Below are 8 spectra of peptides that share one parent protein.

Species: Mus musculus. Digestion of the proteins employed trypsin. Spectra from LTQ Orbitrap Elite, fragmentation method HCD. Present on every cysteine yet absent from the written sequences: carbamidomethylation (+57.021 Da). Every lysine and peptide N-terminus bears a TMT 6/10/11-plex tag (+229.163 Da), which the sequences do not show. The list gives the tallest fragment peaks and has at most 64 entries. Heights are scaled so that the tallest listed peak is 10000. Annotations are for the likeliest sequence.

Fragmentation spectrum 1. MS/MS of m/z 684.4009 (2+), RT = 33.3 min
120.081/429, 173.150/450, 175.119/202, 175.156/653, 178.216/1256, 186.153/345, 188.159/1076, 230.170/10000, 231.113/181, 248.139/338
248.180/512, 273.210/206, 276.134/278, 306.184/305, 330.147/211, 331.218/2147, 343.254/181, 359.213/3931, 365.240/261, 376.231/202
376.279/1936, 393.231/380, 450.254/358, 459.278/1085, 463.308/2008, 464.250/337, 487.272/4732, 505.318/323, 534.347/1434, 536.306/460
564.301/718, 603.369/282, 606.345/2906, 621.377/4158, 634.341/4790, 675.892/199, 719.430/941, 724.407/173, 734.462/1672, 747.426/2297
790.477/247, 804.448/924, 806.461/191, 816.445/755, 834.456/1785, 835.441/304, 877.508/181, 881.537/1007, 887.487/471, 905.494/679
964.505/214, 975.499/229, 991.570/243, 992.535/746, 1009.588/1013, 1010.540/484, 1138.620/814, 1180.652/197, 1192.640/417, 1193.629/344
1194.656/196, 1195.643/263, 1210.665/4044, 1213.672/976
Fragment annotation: y1 = 376.28; y2 = 463.31; y3 = 534.35; y4 = 621.38; y5 = 734.46; y6 = 881.54; y7 = 1009.59; b1 = 359.21; b2 = 487.27; b3 = 634.34; b4 = 747.43; b5 = 834.46; b6 = 905.49; b7 = 992.54; y4-H2O = 603.37; y7-H2O = 991.57; b5-H2O = 816.45; b6-H2O = 887.49; b7-NH3 = 975.50; a1 = 331.22; a2 = 459.28; a3 = 606.35; a4 = 719.43; a5 = 806.46; prec-NH3 2+ = 675.89; internal QF-CO = 248.14; internal QF = 276.13; imm F = 120.08; whole tag = 230.17
Ranked matches:
  EQFISASK: confident

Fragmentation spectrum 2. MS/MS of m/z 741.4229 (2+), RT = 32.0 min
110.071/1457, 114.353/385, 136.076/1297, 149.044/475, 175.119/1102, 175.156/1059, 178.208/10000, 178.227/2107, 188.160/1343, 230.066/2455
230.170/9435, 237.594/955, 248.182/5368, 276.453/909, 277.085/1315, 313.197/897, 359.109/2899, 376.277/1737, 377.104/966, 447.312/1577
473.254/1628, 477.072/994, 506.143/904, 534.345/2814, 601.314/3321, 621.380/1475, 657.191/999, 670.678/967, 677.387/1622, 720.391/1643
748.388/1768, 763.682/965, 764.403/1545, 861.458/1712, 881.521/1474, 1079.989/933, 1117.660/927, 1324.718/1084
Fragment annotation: y1 = 376.28; y3 = 534.35; y4 = 621.38; y6 = 881.52; b2 = 473.25; b3 = 601.31; b4 = 748.39; b5 = 861.46; a4 = 720.39; whole tag = 230.17
Ranked matches:
  NEQFISASK: confident

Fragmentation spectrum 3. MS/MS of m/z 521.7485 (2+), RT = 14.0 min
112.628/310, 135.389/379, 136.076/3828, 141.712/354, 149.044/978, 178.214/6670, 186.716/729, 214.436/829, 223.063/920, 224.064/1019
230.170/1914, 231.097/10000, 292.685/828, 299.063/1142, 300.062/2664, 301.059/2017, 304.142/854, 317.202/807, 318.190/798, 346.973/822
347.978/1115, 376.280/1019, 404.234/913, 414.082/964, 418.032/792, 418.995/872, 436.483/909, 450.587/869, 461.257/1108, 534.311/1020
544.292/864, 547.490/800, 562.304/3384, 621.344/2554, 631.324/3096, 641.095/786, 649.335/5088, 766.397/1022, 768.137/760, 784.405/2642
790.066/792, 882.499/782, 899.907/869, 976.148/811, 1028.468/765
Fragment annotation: y2 = 231.10; b1 = 317.20; b2 = 404.23; b3 = 461.26; b4 = 562.30; b5 = 649.34; b4-H2O = 544.29; b5-H2O = 631.32; a4 = 534.31; a5 = 621.34; imm Y = 136.08; whole tag = 230.17
Ranked matches:
  SSGTSYPD: confident

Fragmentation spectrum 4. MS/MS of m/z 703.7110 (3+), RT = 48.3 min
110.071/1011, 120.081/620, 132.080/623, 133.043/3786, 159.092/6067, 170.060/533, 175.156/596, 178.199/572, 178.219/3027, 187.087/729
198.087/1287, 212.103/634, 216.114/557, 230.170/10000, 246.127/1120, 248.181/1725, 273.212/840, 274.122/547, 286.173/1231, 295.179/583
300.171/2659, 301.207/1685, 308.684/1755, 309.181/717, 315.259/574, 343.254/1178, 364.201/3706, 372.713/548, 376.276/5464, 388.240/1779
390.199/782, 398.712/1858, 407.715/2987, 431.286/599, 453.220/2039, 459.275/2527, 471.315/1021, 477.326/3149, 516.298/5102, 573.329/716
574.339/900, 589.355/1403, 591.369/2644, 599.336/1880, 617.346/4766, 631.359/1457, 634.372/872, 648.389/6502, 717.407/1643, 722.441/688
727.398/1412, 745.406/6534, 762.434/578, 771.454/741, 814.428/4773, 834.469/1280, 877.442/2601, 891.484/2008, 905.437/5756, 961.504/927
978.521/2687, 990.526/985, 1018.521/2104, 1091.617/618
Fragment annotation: y1 = 376.28; y2 = 477.33; y3 = 591.37; y4 = 648.39; y5 = 834.47; y6 = 891.48; y7 = 978.52; b1 = 301.21; b2 = 388.24; b3 = 459.28; b4 = 516.30; b5 = 617.35; b6 = 745.41; b7 = 905.44; b8 = 1018.52; y3-NH3 = 574.34; y4-NH3 = 631.36; y7-NH3 = 961.50; b5-H2O = 599.34; b6-H2O = 727.40; a1 = 273.21; a3 = 431.29; a5 = 589.36; a6 = 717.41; a7 = 877.44; a8 = 990.53; internal CL-CO = 246.13; internal CL = 274.12; imm C(cam) = 133.04; imm W = 159.09; whole tag = 230.17
Ranked matches:
  ASAGTQCLISGWGNTK: confident

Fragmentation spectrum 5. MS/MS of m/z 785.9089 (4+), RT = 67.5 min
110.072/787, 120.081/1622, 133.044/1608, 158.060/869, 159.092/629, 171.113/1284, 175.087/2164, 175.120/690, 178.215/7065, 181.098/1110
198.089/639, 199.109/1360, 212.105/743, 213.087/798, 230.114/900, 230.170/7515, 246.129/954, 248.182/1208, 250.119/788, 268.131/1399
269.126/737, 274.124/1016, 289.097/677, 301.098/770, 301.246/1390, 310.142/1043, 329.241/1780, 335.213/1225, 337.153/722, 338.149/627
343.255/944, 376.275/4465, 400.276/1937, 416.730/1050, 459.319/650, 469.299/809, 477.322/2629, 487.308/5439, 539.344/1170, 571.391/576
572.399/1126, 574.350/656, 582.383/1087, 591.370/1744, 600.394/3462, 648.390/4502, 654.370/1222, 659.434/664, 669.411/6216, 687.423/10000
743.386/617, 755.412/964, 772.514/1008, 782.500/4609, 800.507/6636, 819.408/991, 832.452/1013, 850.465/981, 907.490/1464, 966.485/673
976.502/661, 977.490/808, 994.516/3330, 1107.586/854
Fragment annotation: y1 = 376.28; y2 = 477.32; y3 = 591.37; y4 = 648.39; y5 = 850.47; y6 = 907.49; y7 = 994.52; y8 = 1107.59; b1 = 329.24; b2 = 400.28; b3 = 487.31; b4 = 600.39; b5 = 687.42; b6 = 800.51; y5-H2O = 832.45; y5-H2O 2+ = 416.73; y7-H2O = 976.50; y7-NH3 = 977.49; b3-H2O = 469.30; b4-H2O = 582.38; b5-H2O = 669.41; b6-H2O = 782.50; a1 = 301.25; a3 = 459.32; a4 = 572.40; a6 = 772.51; internal PT-CO = 171.11; internal PT-H2O = 181.10; internal PT = 199.11; internal TQ-H2O = 212.11; internal TQ = 230.11; internal CL-CO = 246.13; internal CL = 274.12; internal QC = 289.10; imm C(cam) = 133.04; imm W = 159.09; whole tag = 230.17
Ranked matches:
  VASISLPTSCASAGTQCLISGW(+15.99)GNTK: probable

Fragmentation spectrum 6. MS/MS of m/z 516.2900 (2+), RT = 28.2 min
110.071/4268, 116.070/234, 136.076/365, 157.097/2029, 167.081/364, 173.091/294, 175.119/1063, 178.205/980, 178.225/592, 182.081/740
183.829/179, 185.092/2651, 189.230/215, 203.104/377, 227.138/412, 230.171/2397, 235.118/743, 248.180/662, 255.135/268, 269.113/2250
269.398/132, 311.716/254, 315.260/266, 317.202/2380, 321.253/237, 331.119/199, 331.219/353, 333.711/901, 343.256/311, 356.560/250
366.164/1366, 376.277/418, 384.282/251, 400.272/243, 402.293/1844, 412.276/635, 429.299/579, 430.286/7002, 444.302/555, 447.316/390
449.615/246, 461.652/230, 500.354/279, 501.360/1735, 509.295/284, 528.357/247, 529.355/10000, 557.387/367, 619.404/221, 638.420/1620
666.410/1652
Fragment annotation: y1 = 182.08; y2 = 269.11; y3 = 366.16; b1 = 317.20; b2 = 430.29; b3 = 529.36; b4 = 666.41; b4 2+ = 333.71; b2-H2O = 412.28; a2 = 402.29; a3 = 501.36; a4 = 638.42; internal PS-CO = 157.10; internal PS-H2O = 167.08; internal PS = 185.09; internal HP = 235.12; imm H = 110.07; imm Y = 136.08; whole tag = 230.17
Ranked matches:
  SIVHPSY: probable

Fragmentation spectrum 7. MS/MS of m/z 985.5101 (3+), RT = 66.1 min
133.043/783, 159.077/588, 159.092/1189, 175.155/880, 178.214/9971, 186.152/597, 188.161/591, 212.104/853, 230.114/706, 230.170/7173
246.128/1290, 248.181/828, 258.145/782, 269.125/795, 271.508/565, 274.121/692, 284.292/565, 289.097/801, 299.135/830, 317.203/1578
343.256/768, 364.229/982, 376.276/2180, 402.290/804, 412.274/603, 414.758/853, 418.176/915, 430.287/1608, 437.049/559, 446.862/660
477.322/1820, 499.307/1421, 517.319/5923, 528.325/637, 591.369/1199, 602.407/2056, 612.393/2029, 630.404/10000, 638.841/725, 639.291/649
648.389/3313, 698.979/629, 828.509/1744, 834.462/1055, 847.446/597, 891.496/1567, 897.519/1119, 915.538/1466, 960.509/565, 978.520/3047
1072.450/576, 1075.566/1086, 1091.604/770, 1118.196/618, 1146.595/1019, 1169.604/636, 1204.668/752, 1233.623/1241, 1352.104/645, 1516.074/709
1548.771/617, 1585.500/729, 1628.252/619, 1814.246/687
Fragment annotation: y1 = 376.28; y2 = 477.32; y3 = 591.37; y4 = 648.39; y5 = 834.46; y6 = 891.50; y7 = 978.52; y8 = 1091.60; b1 = 317.20; b2 = 430.29; b3 = 517.32; b4 = 630.40; b6 = 828.51; b7 = 915.54; b8 = 1075.57; b9 = 1146.60; b10 = 1233.62; y7-H2O = 960.51; b2-H2O = 412.27; b3-H2O = 499.31; b4-H2O = 612.39; b7-H2O = 897.52; a2 = 402.29; a4 = 602.41; internal AS = 159.08; internal TQ-H2O = 212.10; internal TQ = 230.11; internal CL-CO = 246.13; internal ISG = 258.15; internal CL = 274.12; internal QC = 289.10; imm C(cam) = 133.04; imm W = 159.09; whole tag = 230.17
Ranked matches:
  SISLPTSCASAGTQCLISGWGNTK: confident

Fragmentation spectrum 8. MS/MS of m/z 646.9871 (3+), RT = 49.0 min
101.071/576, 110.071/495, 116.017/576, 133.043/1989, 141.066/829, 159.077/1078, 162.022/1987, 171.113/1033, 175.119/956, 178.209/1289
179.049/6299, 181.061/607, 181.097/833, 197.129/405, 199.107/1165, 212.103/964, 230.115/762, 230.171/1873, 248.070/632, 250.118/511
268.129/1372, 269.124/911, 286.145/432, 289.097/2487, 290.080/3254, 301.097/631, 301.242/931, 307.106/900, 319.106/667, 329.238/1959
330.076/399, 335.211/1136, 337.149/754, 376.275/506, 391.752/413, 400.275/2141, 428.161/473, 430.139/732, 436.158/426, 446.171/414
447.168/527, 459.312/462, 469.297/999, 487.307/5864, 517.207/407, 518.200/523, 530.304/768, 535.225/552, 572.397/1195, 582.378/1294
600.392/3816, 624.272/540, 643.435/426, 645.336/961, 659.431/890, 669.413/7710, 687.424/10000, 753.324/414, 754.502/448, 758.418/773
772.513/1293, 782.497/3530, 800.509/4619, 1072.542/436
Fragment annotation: y1 = 179.05; y2 = 307.11; b1 = 329.24; b2 = 400.28; b3 = 487.31; b4 = 600.39; b5 = 687.42; b6 = 800.51; y2-H2O = 289.10; y2-NH3 = 290.08; y4-H2O = 447.17; y5-H2O = 518.20; b3-H2O = 469.30; b4-H2O = 582.38; b5-H2O = 669.41; b6-H2O = 782.50; a1 = 301.24; a3 = 459.31; a4 = 572.40; a5 = 659.43; a6 = 772.51; internal AS-H2O = 141.07; internal AS = 159.08; internal PT-CO = 171.11; internal PT-H2O = 181.10; internal PT = 199.11; internal TQ-H2O = 212.10; internal TQ = 230.12; internal SC = 248.07; internal SCA-H2O = 301.10; internal SCA = 319.11; internal PTSC = 446.17; internal PTSCA = 517.21; imm Q = 101.07; imm C(cam) = 133.04; whole tag = 230.17
Ranked matches:
  VASISLPTSCASAGTQC: confident

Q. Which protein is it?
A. Serine protease 1 (PRSS1, P00760, Bos taurus).

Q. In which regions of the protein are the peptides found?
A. NEQFISASK (84-92), EQFISASK (85-92), SIVHPSY (93-99), VASISLPTSCASAGTQC (123-139), VASISLPTSCASAGTQCLISGWGNTK (123-148), SISLPTSCASAGTQCLISGWGNTK (125-148), ASAGTQCLISGWGNTK (133-148), SSGTSYPD (149-156).

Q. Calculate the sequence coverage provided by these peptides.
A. 50 of 246 residues covered (20%).